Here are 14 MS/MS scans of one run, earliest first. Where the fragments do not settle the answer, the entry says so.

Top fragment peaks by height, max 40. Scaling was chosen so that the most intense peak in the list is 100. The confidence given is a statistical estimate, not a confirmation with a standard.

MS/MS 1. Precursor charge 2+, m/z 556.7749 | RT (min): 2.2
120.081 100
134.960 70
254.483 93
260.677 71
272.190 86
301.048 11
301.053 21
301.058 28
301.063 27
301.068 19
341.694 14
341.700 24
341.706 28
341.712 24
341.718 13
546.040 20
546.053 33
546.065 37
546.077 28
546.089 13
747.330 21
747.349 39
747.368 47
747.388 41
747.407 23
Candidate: no confident match

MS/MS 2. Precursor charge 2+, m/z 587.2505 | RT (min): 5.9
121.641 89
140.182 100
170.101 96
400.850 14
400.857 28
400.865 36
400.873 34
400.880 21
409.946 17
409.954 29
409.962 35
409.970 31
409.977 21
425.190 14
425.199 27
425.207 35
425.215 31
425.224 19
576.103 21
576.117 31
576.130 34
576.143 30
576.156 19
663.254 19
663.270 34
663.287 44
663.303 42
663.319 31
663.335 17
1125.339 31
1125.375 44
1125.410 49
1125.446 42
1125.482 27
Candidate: unknown

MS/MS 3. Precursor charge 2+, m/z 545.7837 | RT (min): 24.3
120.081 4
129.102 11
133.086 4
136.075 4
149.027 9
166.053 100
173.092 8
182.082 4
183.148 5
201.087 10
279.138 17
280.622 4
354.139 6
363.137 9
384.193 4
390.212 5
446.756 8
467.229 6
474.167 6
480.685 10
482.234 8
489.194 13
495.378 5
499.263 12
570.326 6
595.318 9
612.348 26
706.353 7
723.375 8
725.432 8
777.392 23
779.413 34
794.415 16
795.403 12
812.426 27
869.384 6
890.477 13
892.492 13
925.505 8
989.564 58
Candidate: EALKQGNAIM(ox) - fairly confident, 95%
Assignments: 166.053: y1, 173.092: a2, 201.087: b2, 279.138: y2, 570.326: b5, 723.375: b7-18, 777.392: y7, 794.415: b8-18, 795.403: b8-17, 812.426: b8, 890.477: y8, 925.505: b9

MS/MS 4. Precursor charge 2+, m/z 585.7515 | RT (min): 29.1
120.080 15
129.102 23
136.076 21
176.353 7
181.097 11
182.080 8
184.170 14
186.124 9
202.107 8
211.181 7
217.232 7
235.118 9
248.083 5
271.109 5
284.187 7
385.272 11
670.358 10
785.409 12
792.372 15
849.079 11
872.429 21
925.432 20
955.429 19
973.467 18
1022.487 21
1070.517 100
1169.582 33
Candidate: none found

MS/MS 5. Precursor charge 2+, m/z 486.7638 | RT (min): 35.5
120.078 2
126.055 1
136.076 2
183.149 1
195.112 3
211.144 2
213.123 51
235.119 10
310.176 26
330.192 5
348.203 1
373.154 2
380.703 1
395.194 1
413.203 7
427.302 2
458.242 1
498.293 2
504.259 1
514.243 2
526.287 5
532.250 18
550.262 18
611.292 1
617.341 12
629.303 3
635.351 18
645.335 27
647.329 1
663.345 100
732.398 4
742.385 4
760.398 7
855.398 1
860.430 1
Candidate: HPISDLPPP - fairly confident, 90%
Assignments: 183.149: int PI-28, 195.112: y2-18, 211.144: int PI, 213.123: y2, 235.119: b2, 310.176: y3, 330.192: b3-18, 348.203: b3, 380.703: b7^2, 413.203: int PISD, 526.287: int PISDL, 532.250: b5-18, 550.262: b5, 635.351: a6, 645.335: b6-18, 663.345: b6, 732.398: a7, 742.385: b7-18, 760.398: b7

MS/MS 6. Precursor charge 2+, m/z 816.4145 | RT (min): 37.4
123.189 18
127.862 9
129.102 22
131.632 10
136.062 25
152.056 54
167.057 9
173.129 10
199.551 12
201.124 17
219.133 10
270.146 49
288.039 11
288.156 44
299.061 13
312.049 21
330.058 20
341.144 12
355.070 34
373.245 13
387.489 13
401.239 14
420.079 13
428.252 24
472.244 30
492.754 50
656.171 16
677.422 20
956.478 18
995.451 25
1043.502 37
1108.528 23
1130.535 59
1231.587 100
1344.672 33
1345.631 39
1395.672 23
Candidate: TSVITSSSTREYTVT - fairly confident, 90%
Assignments: 201.124: y2-18, 219.133: y2, 270.146: b3-18, 288.156: b3, 373.245: a4, 401.239: b4, 956.478: y8, 1043.502: y9, 1130.535: y10, 1231.587: y11, 1344.672: y12, 1395.672: b13-18

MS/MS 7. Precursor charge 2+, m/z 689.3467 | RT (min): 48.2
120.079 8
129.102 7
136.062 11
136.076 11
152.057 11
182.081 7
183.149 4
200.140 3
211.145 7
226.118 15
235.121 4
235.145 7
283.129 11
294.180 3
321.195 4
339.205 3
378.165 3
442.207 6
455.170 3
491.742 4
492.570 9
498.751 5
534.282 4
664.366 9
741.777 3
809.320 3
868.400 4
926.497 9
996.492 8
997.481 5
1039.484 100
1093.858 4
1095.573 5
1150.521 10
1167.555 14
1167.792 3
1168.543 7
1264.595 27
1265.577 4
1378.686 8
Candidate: LPQTPSSRPMTY - fairly confident, 90%
Assignments: 136.076: imm. Y, 182.081: y1, 183.149: a2, 211.145: b2, 226.118: int PQ, 283.129: y2, 321.195: b3-18, 339.205: b3, 1039.484: y9, 1095.573: b10, 1150.521: y10-17, 1167.555: y10, 1264.595: y11

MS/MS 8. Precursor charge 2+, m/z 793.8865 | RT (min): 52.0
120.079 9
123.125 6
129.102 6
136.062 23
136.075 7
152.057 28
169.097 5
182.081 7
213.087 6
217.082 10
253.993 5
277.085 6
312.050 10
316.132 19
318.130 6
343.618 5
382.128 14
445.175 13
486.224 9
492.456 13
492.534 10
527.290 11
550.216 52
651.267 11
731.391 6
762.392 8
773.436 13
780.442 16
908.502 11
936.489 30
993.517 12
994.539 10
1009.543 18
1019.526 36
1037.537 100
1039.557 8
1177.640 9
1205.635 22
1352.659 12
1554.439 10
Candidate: AADIRFVYTPAM(ox)ES - fairly confident, 90%
Assignments: 120.079: imm. F, 136.075: imm. Y, 169.097: int PA, 217.082: y2-18, 277.085: int M(ox)E, 316.132: int PAM(ox), 318.130: y3-64, 382.128: y3, 445.175: int PAM(ox)E, 527.290: b5, 550.216: y5, 651.267: y6, 773.436: b7, 908.502: a8, 936.489: b8, 1009.543: a9, 1019.526: b9-18, 1037.537: b9, 1177.640: a11, 1205.635: b11, 1352.659: b12

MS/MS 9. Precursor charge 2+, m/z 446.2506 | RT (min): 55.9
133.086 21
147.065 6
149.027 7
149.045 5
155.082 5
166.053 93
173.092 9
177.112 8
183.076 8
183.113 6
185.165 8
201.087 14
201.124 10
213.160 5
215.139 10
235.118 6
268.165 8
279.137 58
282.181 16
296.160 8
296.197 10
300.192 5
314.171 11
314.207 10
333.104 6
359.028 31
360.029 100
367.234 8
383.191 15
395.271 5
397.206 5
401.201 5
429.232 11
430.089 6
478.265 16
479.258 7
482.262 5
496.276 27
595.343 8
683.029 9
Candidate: EAIVTVIM(ox) - fairly confident, 95%
Assignments: 166.053: y1, 173.092: a2, 183.076: b2-18, 201.087: b2, 215.139: y2-64, 279.137: y2, 282.181: int VTV-18, 296.160: b3-18, 300.192: int VTV, 314.171: b3, 314.207: y3-64, 479.258: y4, 496.276: b5-18, 595.343: b6-18

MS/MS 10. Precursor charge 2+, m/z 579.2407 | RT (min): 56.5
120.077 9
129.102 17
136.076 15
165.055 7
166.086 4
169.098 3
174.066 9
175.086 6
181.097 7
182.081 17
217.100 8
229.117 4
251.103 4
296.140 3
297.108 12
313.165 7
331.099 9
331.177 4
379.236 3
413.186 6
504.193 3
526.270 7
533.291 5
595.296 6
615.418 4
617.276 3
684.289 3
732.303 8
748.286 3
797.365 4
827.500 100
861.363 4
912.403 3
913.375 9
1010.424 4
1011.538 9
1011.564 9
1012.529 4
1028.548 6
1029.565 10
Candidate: unidentified

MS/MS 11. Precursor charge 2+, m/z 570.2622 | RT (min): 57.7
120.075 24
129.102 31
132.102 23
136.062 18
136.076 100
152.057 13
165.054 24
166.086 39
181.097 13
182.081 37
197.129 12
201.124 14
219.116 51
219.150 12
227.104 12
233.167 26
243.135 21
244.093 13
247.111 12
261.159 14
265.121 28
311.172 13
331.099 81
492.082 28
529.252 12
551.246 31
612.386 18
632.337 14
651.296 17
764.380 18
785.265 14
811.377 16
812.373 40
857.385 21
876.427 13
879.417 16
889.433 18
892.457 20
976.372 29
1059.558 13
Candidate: unknown

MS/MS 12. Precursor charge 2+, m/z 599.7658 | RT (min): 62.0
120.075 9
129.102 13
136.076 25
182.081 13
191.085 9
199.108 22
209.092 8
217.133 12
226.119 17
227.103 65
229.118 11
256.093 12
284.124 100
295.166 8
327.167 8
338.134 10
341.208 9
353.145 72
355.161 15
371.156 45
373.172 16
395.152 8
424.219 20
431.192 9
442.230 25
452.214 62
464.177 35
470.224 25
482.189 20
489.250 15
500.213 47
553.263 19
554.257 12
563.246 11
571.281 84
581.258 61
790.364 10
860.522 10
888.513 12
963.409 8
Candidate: no peptide assigned

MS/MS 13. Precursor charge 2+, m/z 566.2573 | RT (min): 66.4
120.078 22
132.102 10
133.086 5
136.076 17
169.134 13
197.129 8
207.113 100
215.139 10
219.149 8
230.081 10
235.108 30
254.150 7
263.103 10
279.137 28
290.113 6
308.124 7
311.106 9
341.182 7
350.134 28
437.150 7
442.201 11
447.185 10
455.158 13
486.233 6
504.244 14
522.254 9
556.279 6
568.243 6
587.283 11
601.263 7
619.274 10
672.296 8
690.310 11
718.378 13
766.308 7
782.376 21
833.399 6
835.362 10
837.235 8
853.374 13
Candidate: no reliable match

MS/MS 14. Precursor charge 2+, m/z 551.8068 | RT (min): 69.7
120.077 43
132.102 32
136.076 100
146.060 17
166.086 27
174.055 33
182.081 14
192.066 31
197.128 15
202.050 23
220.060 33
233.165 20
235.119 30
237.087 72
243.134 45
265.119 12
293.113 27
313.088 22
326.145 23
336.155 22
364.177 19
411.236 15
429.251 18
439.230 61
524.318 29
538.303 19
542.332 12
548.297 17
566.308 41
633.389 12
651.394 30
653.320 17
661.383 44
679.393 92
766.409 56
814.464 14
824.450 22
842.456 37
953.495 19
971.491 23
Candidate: HPFLAIYEL - fairly confident, 95%
Assignments: 132.102: y1, 136.076: imm. Y, 235.119: b2, 243.134: y2-18, 265.119: int YE-28, 293.113: int YE, 364.177: b3-18, 429.251: int PFLA, 542.332: int PFLAI, 548.297: b5-18, 566.308: b5, 651.394: a6, 661.383: b6-18, 679.393: b6, 814.464: a7, 824.450: b7-18, 842.456: b7, 953.495: b8-18, 971.491: b8

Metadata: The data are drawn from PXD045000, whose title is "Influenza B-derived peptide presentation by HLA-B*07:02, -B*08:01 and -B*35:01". The sample was prepared from Homo sapiens. Sample conditions: strain: C1R.B*35:01; material: B-lymphoblastoid cells; genotype: transfected with HLA-B*35:01; treatment: uninfected; extract: HLA class I peptides immunopurified with W6/32 antibody; fraction: pool 2. Prep note: protease digestion skipped. The experiment used Q Exactive as its mass spectrometer.